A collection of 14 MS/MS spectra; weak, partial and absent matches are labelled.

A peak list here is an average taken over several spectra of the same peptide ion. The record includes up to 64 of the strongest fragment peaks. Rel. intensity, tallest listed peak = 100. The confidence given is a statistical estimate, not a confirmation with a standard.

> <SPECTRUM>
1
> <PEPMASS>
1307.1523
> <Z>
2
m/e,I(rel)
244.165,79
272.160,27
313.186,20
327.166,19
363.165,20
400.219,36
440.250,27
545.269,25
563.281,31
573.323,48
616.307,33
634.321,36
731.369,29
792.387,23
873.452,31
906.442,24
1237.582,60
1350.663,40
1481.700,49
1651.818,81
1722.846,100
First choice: SALQYAASVAGLMITTECMVTDLPK
Match confidence: 99%
Calculated monoisotopic mass: 2612.2900 Da | Matched intensity: 91% | Backbone bonds with an ion: 13 of 24 | Order taken from the database: S1-L3, A7-S8, G11-L12, T15-E17, C18-V20, T21-L23, P24-K25
Peak identities: 1722.846 = y16 | 1651.818 = y15 | 244.165 = y2 | 1237.582 = y11 | 1481.700 = y13 | 573.323 = y5 | 1350.663 = y12 | 400.219 = b4 | 634.321 = b6 | 616.307 = b6-H2O | 563.281 = b5 | 873.452 = b9-H2O | 272.160 = b3 | 545.269 = b5-H2O | 906.442 = y8 | 792.387 = b8 | 363.165 = internal QYA | 313.186 = internal ALQ

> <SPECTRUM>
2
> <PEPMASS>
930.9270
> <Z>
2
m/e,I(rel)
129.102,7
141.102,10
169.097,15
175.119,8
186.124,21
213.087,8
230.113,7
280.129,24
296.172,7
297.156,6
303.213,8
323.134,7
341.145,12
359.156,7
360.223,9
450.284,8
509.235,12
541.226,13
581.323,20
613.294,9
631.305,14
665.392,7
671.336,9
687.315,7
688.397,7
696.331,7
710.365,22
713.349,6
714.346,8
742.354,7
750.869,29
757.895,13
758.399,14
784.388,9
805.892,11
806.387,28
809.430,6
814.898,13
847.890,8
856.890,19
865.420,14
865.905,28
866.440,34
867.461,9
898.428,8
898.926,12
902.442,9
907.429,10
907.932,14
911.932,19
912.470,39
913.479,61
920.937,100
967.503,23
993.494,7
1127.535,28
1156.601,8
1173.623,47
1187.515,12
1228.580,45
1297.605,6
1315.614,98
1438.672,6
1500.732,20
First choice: ETQK[+58.0055]STC[+58.0055]TGVEMFRK
Match confidence: 90%
Calculated monoisotopic mass: 1859.8393 Da | Matched intensity: 11% | Backbone bonds with an ion: 7 of 14 | Order taken from the database: E1-Q3, K4-C7, T8-G9, R14-K15
Peak identities: 967.503 = y8 | 710.365 = y5 | 581.323 = y4 | 341.145 = b3-H2O | 213.087 = b2-H2O | 450.284 = y3 | 303.213 = y2 | 359.156 = b3 | 129.102 = y1-H2O | 809.430 = y6

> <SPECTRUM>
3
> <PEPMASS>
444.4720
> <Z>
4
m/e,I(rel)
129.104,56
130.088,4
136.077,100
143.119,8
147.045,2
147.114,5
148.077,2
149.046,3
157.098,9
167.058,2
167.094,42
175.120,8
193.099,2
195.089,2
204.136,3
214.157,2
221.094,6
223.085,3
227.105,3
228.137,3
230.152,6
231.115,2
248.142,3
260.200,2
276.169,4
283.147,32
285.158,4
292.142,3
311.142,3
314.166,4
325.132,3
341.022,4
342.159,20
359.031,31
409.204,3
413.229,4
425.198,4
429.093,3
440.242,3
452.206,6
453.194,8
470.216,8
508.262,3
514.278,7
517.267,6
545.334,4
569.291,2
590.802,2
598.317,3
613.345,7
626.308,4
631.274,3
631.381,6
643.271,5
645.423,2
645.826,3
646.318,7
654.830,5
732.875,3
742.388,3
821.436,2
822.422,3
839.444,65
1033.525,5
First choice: FYGVQFH[+57.0215]PEVTHTR
Match confidence: 99%
Calculated monoisotopic mass: 1773.8587 Da | Matched intensity: 66% | Backbone bonds with an ion: 10 of 13 | Order taken from the database: F1-Y2, G3-V4, F6-H7
Peak identities: 136.077 = imm Y | 839.444 = y7 | 129.104 = internal GV-CO | 283.147 = a2 | 342.159 = internal FH[+57.0215] | 157.098 = internal GV | 470.216 = internal QFH[+57.0215] | 175.120 = y1 | 514.278 = y4 | 646.318 = y10-NH3 2+ | 613.345 = y5 | 221.094 = internal YG | 654.830 = y10 2+ | 285.158 = internal GVQ | 413.229 = y3 | 276.169 = y2 | 314.166 = internal FH[+57.0215]-CO | 311.142 = b2 | 822.422 = y7-NH3 | 742.388 = y6 | 732.875 = y12 2+ | 227.105 = internal PE | 228.137 = internal VQ | 645.826 = y10-H2O 2+ | 292.142 = internal H[+57.0215]P | 821.436 = y7-H2O | 590.802 = y9 2+ | 193.099 = internal YG-CO | 569.291 = internal VQFH[+57.0215]

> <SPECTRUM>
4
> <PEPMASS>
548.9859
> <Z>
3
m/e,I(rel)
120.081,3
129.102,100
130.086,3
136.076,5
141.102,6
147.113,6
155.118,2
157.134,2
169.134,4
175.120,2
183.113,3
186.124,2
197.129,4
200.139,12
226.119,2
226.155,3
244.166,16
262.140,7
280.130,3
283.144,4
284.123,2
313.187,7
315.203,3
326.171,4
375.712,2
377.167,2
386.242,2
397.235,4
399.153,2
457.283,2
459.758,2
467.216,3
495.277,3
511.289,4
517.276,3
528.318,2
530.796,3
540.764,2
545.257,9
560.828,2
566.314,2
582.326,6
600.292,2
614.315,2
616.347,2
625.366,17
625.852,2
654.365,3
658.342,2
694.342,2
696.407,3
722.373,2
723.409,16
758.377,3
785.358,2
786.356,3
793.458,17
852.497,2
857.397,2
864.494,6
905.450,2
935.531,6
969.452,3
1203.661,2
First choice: AKPVE[+57.0215]KAAPAPAAAAPK
Match confidence: 70%
Not ruled out: AKPVEK[+57.0215]AAPAPAAAAPK (prob. 30%)
The site of the modification is ambiguous.
Peak identities, assuming the first: 129.102 = y1-H2O | 625.366 = y7 | 793.458 = y9 | 723.409 = y15 2+ | 244.166 = y2 | 200.139 = b2 | 313.187 = y7 2+ | 864.494 = y10 | 147.113 = y1 | 935.531 = y11 | 582.326 = b5 | 169.134 = internal PV-CO | 511.289 = y6-NH3 | 397.235 = y9 2+ | 197.129 = internal PV | 315.203 = y3 | 130.086 = y1-NH3 | 183.113 = b2-NH3 | 226.155 = y2-H2O | 696.407 = y8 | 528.318 = y6 | 457.283 = y5 | 386.242 = y4 | 616.347 = y13-H2O 2+ | 852.497 = b8 | 459.758 = y11-NH3 2+

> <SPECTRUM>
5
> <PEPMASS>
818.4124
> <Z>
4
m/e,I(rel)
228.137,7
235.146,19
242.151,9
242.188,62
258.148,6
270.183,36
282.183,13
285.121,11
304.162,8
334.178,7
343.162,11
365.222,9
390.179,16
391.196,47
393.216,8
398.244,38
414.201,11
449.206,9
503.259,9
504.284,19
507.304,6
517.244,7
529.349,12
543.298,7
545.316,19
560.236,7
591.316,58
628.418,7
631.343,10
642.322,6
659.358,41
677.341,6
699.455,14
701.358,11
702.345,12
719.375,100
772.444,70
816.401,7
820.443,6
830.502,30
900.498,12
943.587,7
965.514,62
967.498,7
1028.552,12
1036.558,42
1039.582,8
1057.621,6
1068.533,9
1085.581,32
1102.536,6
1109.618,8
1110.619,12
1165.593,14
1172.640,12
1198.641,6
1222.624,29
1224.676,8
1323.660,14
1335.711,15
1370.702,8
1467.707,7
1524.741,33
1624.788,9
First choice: [+58.0055]-LVQFNIQQGIDGLYVGGSTGEAFVQSLSER
Match confidence: 90%
Calculated monoisotopic mass: 3269.6204 Da | Matched intensity: 47% | Backbone bonds with an ion: 12 of 29 | Order taken from the database: L1-V15, G17-S18, F23-V24, E29-R30
Peak identities: 719.375 = y6 | 965.514 = y8 | 591.316 = y5 | 391.196 = y3 | 1036.558 = y9 | 1524.741 = y15 | 1222.624 = y11 | 504.284 = y4 | 390.179 = internal QFN | 1165.593 = y10 | 1323.660 = y12 | 702.345 = y6-NH3 | 701.358 = y6-H2O | 343.162 = internal GIDG | 414.201 = internal QGID | 503.259 = internal QFNI | 1068.533 = b9-H2O | 449.206 = internal DGLY | 242.151 = internal IQ | 304.162 = y2 | 228.137 = internal VQ | 1467.707 = y14 | 334.178 = internal GLY | 642.322 = b5-H2O

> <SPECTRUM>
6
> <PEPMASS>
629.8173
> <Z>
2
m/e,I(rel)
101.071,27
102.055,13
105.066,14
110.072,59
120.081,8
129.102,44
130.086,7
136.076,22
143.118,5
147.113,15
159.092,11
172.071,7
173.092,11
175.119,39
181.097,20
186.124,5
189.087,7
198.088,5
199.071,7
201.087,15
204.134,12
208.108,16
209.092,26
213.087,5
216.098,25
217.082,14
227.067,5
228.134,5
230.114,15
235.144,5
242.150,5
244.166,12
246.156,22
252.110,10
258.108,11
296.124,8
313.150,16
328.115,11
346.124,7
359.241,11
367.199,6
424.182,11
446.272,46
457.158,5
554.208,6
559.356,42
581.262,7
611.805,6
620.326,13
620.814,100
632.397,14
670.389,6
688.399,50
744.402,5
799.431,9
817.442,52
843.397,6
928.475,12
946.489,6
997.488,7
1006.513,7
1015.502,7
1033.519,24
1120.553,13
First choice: QPSQ[+0.9840]EELSIAR
Match confidence: 99%
Calculated monoisotopic mass: 1257.6201 Da | Matched intensity: 57% | Backbone bonds with an ion: 9 of 10 | Order taken from the database: Q1-P2
Peak identities: 620.814 = p-H2O 2+ | 817.442 = y7 | 688.399 = y6 | 446.272 = y4 | 559.356 = y5 | 175.119 = y1 | 101.071 = a1 | 209.092 = b2-NH3 | 1033.519 = y9 | 246.156 = y2 | 208.108 = b2-H2O | 313.150 = b3 | 217.082 = internal SQ[+0.9840] | 102.055 = imm E | 928.475 = y8-H2O | 359.241 = y3 | 424.182 = b4-H2O | 328.115 = internal SQ[+0.9840]E-H2O | 799.431 = y7-H2O | 296.124 = b3-NH3 | 1015.502 = y9-H2O | 189.087 = internal SQ[+0.9840]-CO | 199.071 = internal SQ[+0.9840]-H2O | 346.124 = internal SQ[+0.9840]E | 670.389 = y6-H2O | 946.489 = y8 | 554.208 = b5-NH3

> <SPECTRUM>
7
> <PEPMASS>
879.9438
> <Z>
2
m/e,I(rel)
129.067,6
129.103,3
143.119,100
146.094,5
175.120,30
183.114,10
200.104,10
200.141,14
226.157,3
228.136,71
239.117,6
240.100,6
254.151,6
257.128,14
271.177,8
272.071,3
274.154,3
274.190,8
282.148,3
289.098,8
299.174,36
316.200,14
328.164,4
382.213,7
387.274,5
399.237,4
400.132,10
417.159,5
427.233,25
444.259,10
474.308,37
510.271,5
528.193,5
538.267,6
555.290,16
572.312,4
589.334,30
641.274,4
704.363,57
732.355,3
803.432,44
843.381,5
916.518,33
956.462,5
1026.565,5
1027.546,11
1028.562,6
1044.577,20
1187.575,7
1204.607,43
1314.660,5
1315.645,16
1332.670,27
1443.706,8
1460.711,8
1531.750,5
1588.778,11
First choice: [+57.0215]-LGAQQC[+57.0215]QLVDDSLVR
Match confidence: 99%
Calculated monoisotopic mass: 1757.8730 Da | Matched intensity: 88% | Backbone bonds with an ion: 14 of 14 | Order taken from the database: none
Peak identities: 143.119 = a1 | 228.136 = b2 | 704.363 = y6 | 803.432 = y7 | 1204.607 = y10 | 474.308 = y4 | 299.174 = b3 | 916.518 = y8 | 175.120 = y1 | 589.334 = y5 | 1332.670 = y11 | 427.233 = b4 | 1044.577 = y9 | 555.290 = b5 | 1315.645 = y11-NH3 | 257.128 = internal QQ | 200.141 = a2 | 1588.778 = y14 | 1027.546 = y9-NH3 | 200.104 = internal AQ | 274.190 = y2 | 289.098 = internal QC[+57.0215] | 1443.706 = y12-NH3 | 271.177 = a3 | 1460.711 = y12 | 1187.575 = y10-NH3 | 1028.562 = y9-NH3 iso1 | 538.267 = b5-NH3 | 129.067 = internal GA | 956.462 = b8 | 1531.750 = y13 | 1026.565 = y9-H2O | 1314.660 = y11-H2O | 843.381 = b7 | 417.159 = internal QQC[+57.0215] | 387.274 = y3 | 328.164 = internal AQQ | 572.312 = y5-NH3 | 399.237 = a4

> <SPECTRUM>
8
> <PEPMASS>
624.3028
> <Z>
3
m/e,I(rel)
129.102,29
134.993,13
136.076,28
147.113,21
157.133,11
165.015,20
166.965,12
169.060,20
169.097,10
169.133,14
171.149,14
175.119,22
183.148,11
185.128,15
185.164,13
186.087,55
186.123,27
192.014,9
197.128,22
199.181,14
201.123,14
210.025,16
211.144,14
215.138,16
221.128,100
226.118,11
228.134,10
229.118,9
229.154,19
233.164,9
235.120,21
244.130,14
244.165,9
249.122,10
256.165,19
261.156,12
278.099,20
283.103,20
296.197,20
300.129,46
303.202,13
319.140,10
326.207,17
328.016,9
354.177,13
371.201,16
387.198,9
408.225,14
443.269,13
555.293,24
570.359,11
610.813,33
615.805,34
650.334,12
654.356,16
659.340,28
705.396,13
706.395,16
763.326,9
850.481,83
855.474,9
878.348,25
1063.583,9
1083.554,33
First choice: TFC[+57.0215]I[+31.9898]PHGGGGPGMGPIGVK
Match confidence: 90%
Calculated monoisotopic mass: 1869.8866 Da | Matched intensity: 26% | Backbone bonds with an ion: 8 of 18 | Order taken from the database: T1-F2, C3-I4, P11-M13, G14-I16, G17-V18
Peak identities: 221.128 = a2 | 610.813 = y14 2+ | 1083.554 = y13 | 129.102 = y1-H2O | 659.340 = y15 2+ | 147.113 = y1 | 229.154 = y2-NH3 | 371.201 = y8-NH3 2+ | 303.202 = y3 | 570.359 = y6 | 249.122 = b2 | 855.474 = y9

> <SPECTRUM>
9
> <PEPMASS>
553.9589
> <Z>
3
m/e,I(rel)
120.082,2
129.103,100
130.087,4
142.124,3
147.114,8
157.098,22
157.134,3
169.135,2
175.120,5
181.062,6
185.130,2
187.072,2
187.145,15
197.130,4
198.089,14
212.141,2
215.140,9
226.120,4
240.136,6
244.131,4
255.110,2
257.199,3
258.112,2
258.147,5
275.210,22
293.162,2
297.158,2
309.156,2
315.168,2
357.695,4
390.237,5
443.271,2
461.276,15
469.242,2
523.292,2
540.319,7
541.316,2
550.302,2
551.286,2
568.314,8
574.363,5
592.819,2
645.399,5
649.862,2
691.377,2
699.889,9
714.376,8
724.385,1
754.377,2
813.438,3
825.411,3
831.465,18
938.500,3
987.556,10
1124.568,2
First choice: [+100.0160]-ITLNMGVGEAIADKK
Match confidence: 99%
Calculated monoisotopic mass: 1658.8549 Da | Matched intensity: 53% | Backbone bonds with an ion: 8 of 14 | Order taken from the database: I1-M5, G6-V7, G8-E9
Peak identities: 129.103 = y1-H2O | 275.210 = y2 | 831.465 = y8 | 461.276 = y4 | 987.556 = y10 | 147.114 = y1 | 574.363 = y5 | 645.399 = y6 | 390.237 = y3 | 130.087 = y1-NH3 | 257.199 = y2-H2O | 258.112 = internal GEA | 443.271 = y4-H2O | 551.286 = y11-NH3 2+ | 315.168 = internal ADK

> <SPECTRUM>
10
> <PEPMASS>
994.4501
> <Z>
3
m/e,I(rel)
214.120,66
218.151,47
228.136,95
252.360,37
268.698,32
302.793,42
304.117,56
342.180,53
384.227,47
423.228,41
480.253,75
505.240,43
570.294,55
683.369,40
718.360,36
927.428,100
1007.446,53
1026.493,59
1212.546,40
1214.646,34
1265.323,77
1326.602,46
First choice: [+57.0215]-GVLGYTEDDVVSTDFNGEVCTS[+57.0215]VFDAK
Match confidence: 90%
Calculated monoisotopic mass: 2980.3284 Da | Matched intensity: 54% | Backbone bonds with an ion: 9 of 26 | Order taken from the database: G1-V2, L3-G4, Y5-D9, V10-F15, G17-E18, C20-V23, F24-D25, A26-K27
Peak identities: 927.428 = y8 | 480.253 = y4 | 214.120 = b2 | 1026.493 = y9 | 304.117 = internal STD | 1007.446 = b9 | 384.227 = b4 | 218.151 = y2 | 1326.602 = y12 | 505.240 = y9-NH3 2+ | 1212.546 = y11

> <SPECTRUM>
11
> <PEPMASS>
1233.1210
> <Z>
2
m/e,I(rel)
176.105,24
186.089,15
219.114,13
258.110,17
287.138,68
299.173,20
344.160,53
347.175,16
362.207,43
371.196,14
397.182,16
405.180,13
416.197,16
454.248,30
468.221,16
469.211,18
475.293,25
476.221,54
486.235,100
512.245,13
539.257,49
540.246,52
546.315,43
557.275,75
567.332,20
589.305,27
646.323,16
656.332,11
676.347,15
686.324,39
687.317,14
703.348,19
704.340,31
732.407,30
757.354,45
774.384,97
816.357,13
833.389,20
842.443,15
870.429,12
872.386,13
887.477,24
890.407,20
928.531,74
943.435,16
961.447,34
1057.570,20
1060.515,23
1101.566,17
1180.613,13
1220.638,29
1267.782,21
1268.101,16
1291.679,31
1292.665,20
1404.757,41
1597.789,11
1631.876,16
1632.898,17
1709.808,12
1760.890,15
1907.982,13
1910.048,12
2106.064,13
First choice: [+58.0055]-TQGAAAFEGAVIAYEPVWAIGTGK
Match confidence: 99%
Calculated monoisotopic mass: 2464.2274 Da | Matched intensity: 36% | Backbone bonds with an ion: 12 of 23 | Order taken from the database: T1-A6, G9-V11, P16-V17, G21-K24
Peak identities: 928.531 = y9 | 540.246 = b6-H2O | 362.207 = y4 | 546.315 = y6 | 1404.757 = y13 | 1291.679 = y12 | 732.407 = y7 | 454.248 = internal PVWA | 1220.638 = y11 | 475.293 = y5 | 1292.665 = y12 iso1 | 567.332 = internal PVWAI | 1057.570 = y10 | 469.211 = b5-H2O | 1632.898 = y16 iso1 | 258.110 = internal EGA | 646.323 = y12 2+ | 1631.876 = y16 | 1760.890 = y17 | 687.317 = b7-H2O | 512.245 = internal EPVW | 816.357 = b8-H2O | 1907.982 = y18 | 405.180 = internal AFEG

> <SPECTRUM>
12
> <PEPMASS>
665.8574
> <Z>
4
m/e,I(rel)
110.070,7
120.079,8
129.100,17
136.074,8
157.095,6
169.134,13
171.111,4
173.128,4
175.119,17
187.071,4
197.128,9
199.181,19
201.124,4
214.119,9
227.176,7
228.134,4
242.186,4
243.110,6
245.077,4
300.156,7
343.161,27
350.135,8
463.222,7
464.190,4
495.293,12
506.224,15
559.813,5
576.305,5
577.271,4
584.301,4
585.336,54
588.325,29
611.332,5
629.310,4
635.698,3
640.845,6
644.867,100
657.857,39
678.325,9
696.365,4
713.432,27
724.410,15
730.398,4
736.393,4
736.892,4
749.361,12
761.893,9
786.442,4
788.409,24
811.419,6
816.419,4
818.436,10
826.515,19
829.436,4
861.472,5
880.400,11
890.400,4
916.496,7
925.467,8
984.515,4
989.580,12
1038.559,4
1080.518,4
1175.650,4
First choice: LIDETGVTPVINQIELHPLM[+15.9949]QQR
Match confidence: 98%
Calculated monoisotopic mass: 2659.4003 Da | Matched intensity: 24% | Backbone bonds with an ion: 11 of 22 | Order taken from the database: D3-G6, V7-T8, P9-V10, N12-Q13, P18-Q22
Peak identities: 788.409 = y6 | 199.181 = a2 | 175.119 = y1 | 724.410 = y6-CH4SO | 818.436 = y13 2+ | 761.893 = y12 2+ | 925.467 = y7 | 110.070 = imm H | 227.176 = b2 | 916.496 = y15 2+ | 640.845 = y10 2+ | 811.419 = b8-H2O | 611.332 = y15 3+ | 861.472 = y7-CH4SO | 829.436 = b8 | 629.310 = b6 | 786.442 = y13-CH4SO 2+ | 584.301 = y9 2+ | 696.365 = y11-NH3 2+ | 1038.559 = y8

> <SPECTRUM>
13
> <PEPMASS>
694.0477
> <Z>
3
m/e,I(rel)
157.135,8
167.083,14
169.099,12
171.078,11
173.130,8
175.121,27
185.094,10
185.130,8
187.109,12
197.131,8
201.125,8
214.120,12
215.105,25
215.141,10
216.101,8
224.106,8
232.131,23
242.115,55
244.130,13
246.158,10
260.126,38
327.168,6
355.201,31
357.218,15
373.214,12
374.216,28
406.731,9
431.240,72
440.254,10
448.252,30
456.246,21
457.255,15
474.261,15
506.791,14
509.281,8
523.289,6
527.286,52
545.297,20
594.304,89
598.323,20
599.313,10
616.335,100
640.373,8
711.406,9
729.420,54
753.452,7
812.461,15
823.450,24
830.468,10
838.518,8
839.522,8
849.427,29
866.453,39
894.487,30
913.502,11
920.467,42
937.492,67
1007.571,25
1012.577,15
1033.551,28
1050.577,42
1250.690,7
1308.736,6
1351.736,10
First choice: [+100.0160]-TTLTAAITTVLAKTYGGAAR
Match confidence: 99%
Calculated monoisotopic mass: 2079.1212 Da | Matched intensity: 24% | Backbone bonds with an ion: 9 of 19 | Order taken from the database: T1-I7, T8-V10, K13-T14, G17-A18
Peak identities: 594.304 = y6 | 431.240 = y5 | 894.487 = y9 | 374.216 = y4 | 175.121 = y1 | 1007.571 = y10 | 823.450 = y8 | 357.218 = internal LTAA | 244.130 = internal TAA | 246.158 = y2 | 1308.736 = y13

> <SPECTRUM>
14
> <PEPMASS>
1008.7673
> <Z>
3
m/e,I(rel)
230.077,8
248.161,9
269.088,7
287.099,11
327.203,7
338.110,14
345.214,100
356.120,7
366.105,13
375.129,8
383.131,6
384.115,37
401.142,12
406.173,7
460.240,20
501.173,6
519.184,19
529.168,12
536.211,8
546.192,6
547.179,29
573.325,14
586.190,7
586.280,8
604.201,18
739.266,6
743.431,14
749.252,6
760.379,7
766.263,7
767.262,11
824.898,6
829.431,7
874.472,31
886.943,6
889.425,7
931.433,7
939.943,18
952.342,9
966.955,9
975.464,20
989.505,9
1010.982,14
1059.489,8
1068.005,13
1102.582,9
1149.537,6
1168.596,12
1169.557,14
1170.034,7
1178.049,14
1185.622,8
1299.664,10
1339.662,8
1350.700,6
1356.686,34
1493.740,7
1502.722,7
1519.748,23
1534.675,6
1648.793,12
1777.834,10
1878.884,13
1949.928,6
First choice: GGDGNYGYNAATEEY[+42.0106]GNM[+15.9949]IDMGILDPTK
Match confidence: 90%
Calculated monoisotopic mass: 3023.2801 Da | Matched intensity: 52% | Backbone bonds with an ion: 11 of 27 | Order taken from the database: G1-D3, Y6-M18, G22-I23, T27-K28
Peak identities: 345.214 = y3 | 384.115 = b5-NH3 | 1356.686 = y13-CH4SO | 874.472 = y8 | 547.179 = b6-NH3 | 460.240 = y4 | 604.201 = b7-NH3 | 573.325 = y5 | 743.431 = y7 | 401.142 = b5 | 767.262 = b8-NH3 | 287.099 = b4 | 1299.664 = y12-CH4SO | 952.342 = b10-NH3 | 989.505 = y9 | 1102.582 = y10 | 248.161 = y2 | 230.077 = b3 | 1185.622 = y11-CH4SO | 406.173 = internal GYNA | 269.088 = b4-H2O | 327.203 = y3-H2O | 383.131 = b5-H2O | 546.192 = b6-H2O

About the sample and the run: The sample is from Escherichia coli. Precursor fragmentation: HCD.